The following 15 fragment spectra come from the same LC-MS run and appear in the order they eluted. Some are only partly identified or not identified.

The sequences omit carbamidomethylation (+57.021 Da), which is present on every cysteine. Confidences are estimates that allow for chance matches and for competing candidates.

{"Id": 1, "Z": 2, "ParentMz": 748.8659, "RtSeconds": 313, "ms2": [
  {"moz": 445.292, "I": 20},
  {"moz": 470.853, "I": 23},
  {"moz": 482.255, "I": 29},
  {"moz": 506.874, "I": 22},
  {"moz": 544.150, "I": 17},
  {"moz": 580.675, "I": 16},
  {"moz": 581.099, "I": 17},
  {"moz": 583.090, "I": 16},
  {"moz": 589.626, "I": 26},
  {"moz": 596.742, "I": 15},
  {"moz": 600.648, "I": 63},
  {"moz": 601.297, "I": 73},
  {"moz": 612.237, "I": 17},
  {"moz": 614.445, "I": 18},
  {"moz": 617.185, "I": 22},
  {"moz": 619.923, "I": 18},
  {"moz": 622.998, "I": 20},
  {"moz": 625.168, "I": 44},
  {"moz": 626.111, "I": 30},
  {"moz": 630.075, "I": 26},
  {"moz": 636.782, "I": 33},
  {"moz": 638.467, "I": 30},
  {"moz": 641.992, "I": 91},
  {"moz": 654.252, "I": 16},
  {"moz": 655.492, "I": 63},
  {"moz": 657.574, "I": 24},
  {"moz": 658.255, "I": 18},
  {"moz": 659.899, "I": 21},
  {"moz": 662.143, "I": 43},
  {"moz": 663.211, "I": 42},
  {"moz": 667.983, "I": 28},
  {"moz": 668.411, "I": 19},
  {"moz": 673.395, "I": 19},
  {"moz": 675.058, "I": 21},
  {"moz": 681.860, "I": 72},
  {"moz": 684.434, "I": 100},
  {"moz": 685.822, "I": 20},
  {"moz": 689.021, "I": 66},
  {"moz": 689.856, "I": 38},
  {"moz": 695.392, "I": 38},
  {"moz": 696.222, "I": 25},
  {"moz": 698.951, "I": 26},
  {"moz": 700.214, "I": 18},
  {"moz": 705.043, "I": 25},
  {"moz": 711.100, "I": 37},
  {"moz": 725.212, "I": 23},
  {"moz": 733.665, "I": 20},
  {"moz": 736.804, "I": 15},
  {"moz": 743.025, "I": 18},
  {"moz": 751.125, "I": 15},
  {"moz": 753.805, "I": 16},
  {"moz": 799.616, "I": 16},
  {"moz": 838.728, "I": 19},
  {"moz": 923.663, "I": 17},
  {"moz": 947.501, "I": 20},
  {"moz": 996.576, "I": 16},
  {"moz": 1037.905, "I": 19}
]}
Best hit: none found

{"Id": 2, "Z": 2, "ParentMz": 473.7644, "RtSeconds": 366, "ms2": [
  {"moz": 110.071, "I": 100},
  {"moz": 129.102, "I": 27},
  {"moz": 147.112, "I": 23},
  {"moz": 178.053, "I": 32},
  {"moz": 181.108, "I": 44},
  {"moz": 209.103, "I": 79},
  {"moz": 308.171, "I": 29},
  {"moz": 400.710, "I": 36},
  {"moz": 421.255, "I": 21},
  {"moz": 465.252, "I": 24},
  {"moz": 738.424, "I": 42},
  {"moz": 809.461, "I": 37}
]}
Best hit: HAVLHNQK
How sure: 85%
Peak labels: H immonium 110.071 | y1-H2O 129.102 | y1 147.112 | a2 181.108 | b2 209.103 | b3 308.171 | b7^2 400.710 | b4 421.255 | precursor-NH3^2 465.252 | y6 738.424 | y7 809.461

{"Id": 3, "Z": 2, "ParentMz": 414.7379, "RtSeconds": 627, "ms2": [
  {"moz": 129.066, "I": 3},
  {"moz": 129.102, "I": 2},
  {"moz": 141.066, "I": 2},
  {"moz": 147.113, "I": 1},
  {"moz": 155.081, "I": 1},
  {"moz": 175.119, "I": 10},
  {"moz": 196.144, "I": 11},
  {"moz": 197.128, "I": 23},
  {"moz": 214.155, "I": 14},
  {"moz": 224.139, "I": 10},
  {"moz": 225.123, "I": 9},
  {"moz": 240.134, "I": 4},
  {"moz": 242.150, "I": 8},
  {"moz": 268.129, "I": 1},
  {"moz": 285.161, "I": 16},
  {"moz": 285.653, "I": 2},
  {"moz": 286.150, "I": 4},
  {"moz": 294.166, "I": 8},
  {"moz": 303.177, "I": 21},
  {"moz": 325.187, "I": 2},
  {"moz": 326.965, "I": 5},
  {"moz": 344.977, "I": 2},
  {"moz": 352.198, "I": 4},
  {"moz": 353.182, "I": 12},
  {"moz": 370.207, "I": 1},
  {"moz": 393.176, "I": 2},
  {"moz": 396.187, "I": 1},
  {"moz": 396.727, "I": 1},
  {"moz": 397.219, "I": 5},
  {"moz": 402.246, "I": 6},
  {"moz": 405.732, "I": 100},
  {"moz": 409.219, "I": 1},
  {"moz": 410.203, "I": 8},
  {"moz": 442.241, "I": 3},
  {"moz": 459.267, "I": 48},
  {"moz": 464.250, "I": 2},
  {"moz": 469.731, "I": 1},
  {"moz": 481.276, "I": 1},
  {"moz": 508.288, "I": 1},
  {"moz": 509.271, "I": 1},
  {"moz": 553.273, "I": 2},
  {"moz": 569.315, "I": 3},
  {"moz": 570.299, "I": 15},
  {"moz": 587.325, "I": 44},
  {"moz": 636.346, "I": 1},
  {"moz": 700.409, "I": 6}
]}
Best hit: QLQGVQR
How sure: 95%
Peak labels: y1 175.119 | a2 214.155 | b2-H2O 224.139 | b2-NH3 225.123 | b2 242.150 | y5-NH3^2 285.653 | y2-NH3 286.150 | y5^2 294.166 | y2 303.177 | b3-H2O 352.198 | b3-NH3 353.182 | b3 370.207 | y3 402.246 | precursor-H2O^2 405.732 | b4-H2O 409.219 | b4-NH3 410.203 | y4-NH3 442.241 | y4 459.267 | b5-H2O 508.288 | b5-NH3 509.271 | y5-NH3 570.299 | y5 587.325 | b6-H2O 636.346 | y6 700.409

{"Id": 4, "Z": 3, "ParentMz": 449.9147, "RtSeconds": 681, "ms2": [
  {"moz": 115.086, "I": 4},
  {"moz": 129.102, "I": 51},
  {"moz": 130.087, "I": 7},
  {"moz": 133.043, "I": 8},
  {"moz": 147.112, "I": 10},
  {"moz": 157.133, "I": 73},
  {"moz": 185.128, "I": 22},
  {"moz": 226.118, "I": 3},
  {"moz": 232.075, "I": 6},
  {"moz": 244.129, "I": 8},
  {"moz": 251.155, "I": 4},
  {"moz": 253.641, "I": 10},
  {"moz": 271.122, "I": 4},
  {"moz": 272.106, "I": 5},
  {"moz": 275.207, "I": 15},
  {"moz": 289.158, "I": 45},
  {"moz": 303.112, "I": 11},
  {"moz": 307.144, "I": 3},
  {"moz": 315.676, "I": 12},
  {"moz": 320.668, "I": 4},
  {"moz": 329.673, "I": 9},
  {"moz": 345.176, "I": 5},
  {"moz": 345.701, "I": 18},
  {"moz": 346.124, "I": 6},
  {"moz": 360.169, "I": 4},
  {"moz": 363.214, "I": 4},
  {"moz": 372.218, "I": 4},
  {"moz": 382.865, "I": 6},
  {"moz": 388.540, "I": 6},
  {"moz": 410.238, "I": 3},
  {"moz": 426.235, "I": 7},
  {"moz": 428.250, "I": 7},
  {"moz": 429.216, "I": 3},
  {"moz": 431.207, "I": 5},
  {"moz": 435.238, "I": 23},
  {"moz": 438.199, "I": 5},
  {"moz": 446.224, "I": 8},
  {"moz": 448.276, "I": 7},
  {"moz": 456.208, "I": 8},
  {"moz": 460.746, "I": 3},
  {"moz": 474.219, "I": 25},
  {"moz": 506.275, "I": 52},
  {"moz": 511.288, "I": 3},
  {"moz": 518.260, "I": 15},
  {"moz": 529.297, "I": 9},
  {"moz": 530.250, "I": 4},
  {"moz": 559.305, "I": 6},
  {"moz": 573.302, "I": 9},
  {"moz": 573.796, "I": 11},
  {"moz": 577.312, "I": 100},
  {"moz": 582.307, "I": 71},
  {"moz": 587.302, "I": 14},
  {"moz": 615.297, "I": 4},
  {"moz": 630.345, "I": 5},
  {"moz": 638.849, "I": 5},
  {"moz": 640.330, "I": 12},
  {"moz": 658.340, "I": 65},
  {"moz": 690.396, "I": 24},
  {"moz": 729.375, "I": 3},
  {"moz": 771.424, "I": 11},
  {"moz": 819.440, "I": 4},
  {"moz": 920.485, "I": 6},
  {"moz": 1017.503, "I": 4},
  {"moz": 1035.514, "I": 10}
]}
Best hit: ALQHAHIALAM(ox)R
How sure: 40%
Alternatives: AQLHAHIALAM(ox)R (15%)
Two adjacent residues could be the other way round.
Peak labels for the leading candidate: a2 157.133 | b2 185.128 | y4^2 253.641 | y5^2 289.158 | b6-H2O^2 320.668 | b6^2 329.673 | y6^2 345.701 | y10^3 388.540 | y11^3 426.235 | int QHAH 474.219 | y4 506.275 | y10-NH3^2 573.796 | y5 577.312 | y10^2 582.307 | a6 630.345 | y11^2 638.849 | b6-H2O 640.330 | b6 658.340 | y6 690.396 | b7 771.424

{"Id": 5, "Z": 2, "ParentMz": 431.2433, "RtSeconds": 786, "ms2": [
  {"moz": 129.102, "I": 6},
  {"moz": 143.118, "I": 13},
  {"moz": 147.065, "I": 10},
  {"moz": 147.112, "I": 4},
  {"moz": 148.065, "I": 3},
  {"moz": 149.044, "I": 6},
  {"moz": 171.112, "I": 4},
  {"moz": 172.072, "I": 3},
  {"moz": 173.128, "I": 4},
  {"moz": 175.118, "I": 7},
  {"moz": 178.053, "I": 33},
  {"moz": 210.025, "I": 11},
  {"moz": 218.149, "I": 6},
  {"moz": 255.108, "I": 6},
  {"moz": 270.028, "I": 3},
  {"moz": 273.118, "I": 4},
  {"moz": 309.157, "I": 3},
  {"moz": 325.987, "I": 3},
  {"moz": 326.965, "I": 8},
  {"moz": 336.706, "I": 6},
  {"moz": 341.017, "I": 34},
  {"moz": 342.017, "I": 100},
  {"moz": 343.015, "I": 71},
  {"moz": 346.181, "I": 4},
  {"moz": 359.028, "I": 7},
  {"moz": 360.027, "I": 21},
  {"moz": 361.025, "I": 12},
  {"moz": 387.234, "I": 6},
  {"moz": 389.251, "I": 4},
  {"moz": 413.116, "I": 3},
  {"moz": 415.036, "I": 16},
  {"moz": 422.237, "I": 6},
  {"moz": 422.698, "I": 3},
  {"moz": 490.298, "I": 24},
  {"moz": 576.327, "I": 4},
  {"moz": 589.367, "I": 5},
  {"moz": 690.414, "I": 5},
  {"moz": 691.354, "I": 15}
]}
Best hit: GNTVTITR
How sure: 40%
Alternatives: GNTVTLTR (40%)
The I/L forms fit the peaks equally well.
Peak labels for the leading candidate: b2 172.072 | y1 175.118 | b3-H2O 255.108 | b3 273.118 | y6-H2O^2 336.706 | y3 389.251 | precursor-H2O^2 422.237 | y4 490.298 | y5 589.367 | y6 690.414

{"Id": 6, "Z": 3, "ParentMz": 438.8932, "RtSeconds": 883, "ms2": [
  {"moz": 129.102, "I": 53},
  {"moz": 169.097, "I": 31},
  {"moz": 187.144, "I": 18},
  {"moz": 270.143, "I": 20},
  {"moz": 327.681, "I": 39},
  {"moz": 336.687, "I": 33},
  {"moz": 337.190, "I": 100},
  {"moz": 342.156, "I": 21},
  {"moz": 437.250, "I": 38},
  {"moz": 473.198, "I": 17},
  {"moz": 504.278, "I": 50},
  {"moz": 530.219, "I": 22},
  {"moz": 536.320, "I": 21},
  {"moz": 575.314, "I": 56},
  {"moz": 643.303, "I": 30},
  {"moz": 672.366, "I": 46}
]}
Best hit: NDKDGIPATVER
How sure: 90%
Peak labels: int PA 169.097 | int PAT 270.143 | y6-H2O^2 327.681 | y6^2 336.687 | b4 473.198 | y4 504.278 | b5 530.219 | y5 575.314 | b6 643.303 | y6 672.366

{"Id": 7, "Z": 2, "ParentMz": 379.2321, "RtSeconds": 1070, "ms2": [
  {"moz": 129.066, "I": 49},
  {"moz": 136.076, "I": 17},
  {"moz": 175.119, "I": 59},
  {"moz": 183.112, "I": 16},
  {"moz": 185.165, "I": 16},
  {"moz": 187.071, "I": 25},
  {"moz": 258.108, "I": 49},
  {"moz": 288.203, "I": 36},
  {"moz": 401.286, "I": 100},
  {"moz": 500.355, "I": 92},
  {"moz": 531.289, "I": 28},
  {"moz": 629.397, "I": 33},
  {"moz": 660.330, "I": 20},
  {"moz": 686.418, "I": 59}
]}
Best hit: AGEVLLR
How sure: 95%
Peak labels: b2 129.066 | y1 175.119 | int GE 187.071 | b3 258.108 | y2 288.203 | y3 401.286 | y4 500.355 | y5 629.397 | y6 686.418

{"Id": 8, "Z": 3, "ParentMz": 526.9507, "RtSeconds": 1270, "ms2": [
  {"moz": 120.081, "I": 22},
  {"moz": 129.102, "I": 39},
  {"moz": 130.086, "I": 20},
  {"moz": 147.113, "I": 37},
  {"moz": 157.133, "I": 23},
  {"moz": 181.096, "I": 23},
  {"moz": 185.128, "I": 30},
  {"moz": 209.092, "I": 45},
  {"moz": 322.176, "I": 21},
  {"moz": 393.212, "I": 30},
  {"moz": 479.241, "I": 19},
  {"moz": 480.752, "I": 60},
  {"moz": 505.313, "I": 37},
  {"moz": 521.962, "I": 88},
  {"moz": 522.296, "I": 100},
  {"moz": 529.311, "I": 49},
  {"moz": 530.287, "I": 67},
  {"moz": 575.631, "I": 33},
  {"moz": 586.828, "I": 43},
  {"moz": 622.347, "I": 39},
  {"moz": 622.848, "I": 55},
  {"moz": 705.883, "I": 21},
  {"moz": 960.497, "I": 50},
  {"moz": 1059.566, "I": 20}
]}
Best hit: TYAALVIEEGNASLK
How sure: 85%
Peak labels: y1-H2O 129.102 | y1-NH3 130.086 | y1 147.113 | y9^2 480.752 | y10^2 530.287 | y11^2 586.828 | y12^2 622.347 | y12^2+i 622.848 | y9 960.497 | y10 1059.566

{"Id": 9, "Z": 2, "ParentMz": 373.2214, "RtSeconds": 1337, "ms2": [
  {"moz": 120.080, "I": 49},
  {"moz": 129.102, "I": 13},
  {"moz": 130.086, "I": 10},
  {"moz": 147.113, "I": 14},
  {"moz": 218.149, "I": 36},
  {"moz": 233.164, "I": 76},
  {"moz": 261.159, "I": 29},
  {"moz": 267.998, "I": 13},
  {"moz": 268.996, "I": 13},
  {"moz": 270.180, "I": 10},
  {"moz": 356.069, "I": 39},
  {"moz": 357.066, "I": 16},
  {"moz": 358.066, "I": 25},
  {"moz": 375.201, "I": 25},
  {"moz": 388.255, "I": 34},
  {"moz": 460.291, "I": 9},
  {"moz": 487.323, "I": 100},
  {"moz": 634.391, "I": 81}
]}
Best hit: unknown

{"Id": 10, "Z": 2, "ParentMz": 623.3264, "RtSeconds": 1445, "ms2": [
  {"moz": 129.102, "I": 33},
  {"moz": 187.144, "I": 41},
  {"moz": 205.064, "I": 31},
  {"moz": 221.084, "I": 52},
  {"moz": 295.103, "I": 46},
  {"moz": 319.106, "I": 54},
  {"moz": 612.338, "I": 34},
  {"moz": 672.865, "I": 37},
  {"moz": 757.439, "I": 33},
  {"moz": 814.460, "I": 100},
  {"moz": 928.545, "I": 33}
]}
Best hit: M(ox)GNIGPMLAVAR
How sure: 90%
Peak labels: b2 205.064 | b3 319.106 | y7 757.439 | y8 814.460

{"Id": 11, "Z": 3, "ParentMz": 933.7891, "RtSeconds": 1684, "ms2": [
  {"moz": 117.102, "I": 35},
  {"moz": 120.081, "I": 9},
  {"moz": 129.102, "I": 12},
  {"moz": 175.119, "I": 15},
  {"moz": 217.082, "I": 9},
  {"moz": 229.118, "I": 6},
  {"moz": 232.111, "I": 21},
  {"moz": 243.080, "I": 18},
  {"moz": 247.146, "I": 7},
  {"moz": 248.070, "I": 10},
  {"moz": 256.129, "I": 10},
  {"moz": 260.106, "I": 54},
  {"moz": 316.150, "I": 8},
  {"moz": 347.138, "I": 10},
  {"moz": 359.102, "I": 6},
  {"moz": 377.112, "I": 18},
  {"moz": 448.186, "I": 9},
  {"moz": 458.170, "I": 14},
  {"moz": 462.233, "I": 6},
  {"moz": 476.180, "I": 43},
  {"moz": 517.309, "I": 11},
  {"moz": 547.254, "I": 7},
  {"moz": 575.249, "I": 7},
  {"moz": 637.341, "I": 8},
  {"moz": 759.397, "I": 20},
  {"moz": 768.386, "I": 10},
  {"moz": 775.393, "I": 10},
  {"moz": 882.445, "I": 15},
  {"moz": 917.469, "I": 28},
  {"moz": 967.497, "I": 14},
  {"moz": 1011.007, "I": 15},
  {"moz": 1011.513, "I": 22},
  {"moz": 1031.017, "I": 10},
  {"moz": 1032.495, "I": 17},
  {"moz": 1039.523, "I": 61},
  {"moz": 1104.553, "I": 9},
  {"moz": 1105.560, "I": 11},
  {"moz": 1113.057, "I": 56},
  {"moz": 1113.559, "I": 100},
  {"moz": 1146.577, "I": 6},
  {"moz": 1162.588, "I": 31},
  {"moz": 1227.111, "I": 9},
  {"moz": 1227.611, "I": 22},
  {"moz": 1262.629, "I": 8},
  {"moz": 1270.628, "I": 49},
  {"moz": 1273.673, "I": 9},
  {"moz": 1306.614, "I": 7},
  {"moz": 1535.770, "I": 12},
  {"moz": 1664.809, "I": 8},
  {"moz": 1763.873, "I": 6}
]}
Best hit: not identified

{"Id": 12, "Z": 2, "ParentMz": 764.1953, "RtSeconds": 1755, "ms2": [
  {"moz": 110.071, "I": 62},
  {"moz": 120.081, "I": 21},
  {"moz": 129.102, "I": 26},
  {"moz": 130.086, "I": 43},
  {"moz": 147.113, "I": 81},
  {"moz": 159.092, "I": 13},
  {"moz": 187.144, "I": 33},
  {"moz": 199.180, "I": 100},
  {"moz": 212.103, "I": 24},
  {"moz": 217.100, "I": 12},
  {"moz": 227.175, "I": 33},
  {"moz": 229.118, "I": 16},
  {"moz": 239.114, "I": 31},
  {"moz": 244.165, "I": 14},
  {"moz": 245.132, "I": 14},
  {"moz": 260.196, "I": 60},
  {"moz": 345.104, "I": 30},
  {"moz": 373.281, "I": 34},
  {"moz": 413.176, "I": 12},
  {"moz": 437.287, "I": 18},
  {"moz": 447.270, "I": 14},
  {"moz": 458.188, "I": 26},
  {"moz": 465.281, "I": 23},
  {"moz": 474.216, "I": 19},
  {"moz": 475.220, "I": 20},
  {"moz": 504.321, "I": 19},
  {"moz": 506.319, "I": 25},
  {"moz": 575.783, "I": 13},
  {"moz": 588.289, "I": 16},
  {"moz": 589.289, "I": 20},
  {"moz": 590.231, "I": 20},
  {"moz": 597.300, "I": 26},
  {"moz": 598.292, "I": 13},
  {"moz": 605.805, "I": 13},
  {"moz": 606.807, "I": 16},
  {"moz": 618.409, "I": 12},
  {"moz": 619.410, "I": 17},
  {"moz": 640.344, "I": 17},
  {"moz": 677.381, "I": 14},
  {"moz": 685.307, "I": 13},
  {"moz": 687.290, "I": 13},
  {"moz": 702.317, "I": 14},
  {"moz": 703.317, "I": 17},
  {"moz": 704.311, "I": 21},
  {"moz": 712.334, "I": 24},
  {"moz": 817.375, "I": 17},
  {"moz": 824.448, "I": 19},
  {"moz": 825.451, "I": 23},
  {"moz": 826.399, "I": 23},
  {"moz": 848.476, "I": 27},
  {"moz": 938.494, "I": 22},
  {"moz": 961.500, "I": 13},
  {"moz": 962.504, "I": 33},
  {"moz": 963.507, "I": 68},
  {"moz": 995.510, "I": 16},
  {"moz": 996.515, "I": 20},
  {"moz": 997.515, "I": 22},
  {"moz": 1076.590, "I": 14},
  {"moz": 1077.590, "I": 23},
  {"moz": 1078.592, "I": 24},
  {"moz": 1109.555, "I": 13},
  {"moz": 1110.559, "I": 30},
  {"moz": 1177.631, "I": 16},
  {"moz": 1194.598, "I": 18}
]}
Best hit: unknown

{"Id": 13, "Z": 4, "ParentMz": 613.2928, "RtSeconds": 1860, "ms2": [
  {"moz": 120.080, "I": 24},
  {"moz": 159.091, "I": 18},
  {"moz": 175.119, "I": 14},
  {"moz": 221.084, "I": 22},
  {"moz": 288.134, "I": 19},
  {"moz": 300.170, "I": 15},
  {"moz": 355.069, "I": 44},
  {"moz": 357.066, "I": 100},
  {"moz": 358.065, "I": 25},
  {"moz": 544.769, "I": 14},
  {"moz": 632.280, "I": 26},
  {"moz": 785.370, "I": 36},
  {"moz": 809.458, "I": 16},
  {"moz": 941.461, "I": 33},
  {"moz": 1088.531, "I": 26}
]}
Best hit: RM(ox)EAAGAQLMTWFGVACELHR
How sure: 85%
Peak labels: F immonium 120.080 | W immonium 159.091 | y1 175.119 | b5^2 288.134 | y9^2 544.769 | b6 632.280 | y6 785.370 | y8 941.461 | y9 1088.531

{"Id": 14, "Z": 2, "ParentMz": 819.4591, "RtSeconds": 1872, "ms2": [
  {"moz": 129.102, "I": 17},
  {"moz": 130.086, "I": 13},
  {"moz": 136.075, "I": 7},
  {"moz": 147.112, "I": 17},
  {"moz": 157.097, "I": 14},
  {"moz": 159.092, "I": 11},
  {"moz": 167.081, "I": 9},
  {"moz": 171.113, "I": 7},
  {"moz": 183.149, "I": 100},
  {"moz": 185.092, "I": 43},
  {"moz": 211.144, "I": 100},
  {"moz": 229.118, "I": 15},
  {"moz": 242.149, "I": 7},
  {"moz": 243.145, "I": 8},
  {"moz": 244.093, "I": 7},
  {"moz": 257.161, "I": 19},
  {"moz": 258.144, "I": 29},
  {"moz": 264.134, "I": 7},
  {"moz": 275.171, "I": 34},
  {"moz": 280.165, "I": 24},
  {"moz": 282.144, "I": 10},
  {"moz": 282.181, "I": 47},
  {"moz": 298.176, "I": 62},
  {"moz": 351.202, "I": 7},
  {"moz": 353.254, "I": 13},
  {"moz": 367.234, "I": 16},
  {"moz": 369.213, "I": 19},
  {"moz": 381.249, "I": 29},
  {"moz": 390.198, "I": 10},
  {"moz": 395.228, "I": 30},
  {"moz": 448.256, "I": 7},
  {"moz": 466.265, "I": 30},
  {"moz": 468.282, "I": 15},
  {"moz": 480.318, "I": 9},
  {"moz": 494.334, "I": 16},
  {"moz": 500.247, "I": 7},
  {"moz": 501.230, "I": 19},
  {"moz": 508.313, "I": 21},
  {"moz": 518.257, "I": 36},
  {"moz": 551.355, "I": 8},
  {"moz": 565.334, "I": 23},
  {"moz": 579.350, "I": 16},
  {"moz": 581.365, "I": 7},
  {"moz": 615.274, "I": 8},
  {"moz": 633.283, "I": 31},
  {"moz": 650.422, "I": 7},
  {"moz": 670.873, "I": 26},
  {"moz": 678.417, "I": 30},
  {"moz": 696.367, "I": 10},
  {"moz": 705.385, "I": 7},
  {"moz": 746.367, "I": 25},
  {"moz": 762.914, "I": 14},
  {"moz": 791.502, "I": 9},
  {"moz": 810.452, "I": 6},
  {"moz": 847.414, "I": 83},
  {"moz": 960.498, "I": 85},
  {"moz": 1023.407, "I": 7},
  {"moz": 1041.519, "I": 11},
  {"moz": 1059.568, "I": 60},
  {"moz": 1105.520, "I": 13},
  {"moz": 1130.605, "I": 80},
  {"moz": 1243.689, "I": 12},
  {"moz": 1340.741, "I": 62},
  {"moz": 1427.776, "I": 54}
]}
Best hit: LPSPIAVLTLDQDQK
How sure: 99%
Peak labels: y1-H2O 129.102 | y1-NH3 130.086 | y1 147.112 | int PS-CO 157.097 | int PS-H2O 167.081 | int AV 171.113 | a2 183.149 | int PS 185.092 | b2 211.144 | int LD 229.118 | int DQ 244.093 | y2-H2O 257.161 | y2-NH3 258.144 | int PSP-H2O 264.134 | y2 275.171 | b3-H2O 280.165 | int PSP 282.144 | int PIA 282.181 | b3 298.176 | a4 367.234 | int SPIA 369.213 | int PIAV 381.249 | y3 390.198 | b4 395.228 | int PSPIA 466.265 | a5 480.318 | int PIAVL 494.334 | y4-H2O 500.247 | y4-NH3 501.230 | b5 508.313 | y4 518.257 | a6 551.355 | int PSPIAV 565.334 | b6 579.350 | y5-H2O 615.274 | y5 633.283 | a7 650.422 | y12^2 670.873 | b7 678.417 | y13-H2O^2 705.385 | y6 746.367 | y14^2 762.914 | b8 791.502 | precursor-H2O^2 810.452 | y7 847.414 | y8 960.498 | y9 1059.568 | y10 1130.605 | y11 1243.689 | y12 1340.741 | y13 1427.776

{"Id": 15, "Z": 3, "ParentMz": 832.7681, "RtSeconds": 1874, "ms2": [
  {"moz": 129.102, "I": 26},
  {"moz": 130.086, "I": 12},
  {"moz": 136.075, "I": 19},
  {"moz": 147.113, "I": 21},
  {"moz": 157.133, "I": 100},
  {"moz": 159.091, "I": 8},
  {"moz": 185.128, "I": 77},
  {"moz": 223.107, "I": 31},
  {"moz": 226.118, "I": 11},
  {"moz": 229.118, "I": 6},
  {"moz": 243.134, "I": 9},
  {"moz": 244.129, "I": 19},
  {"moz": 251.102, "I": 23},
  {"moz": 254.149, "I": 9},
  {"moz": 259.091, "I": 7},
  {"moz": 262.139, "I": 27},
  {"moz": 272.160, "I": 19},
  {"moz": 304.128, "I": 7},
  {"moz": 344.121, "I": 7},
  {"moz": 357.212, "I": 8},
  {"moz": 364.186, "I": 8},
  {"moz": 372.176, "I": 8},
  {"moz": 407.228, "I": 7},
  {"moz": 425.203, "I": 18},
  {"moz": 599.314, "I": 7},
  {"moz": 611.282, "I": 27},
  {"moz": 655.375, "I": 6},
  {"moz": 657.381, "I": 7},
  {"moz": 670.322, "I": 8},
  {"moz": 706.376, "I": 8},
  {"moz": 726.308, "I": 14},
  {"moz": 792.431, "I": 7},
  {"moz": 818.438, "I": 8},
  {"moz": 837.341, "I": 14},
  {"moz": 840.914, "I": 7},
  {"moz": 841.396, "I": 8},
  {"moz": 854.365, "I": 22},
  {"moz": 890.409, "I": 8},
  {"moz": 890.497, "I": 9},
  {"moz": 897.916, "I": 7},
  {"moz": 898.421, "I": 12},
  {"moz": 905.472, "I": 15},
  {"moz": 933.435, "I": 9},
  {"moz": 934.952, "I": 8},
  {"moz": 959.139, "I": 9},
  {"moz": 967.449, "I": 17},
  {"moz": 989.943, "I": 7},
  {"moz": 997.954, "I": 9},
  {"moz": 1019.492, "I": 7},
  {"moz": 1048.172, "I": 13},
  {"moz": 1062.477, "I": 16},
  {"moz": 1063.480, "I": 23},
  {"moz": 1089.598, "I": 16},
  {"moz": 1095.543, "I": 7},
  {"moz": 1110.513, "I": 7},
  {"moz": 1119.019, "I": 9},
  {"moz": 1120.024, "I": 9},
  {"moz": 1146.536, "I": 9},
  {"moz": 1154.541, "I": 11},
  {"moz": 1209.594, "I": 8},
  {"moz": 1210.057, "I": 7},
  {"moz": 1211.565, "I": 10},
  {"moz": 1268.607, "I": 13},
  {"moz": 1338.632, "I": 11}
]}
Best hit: unassigned

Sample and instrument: Sample details: material: biological traces on historical clothing; extract: SDS-PAGE single band, trypsin digest. The proteins were cleaved with trypsin. The spectra were recorded on Orbitrap Astral.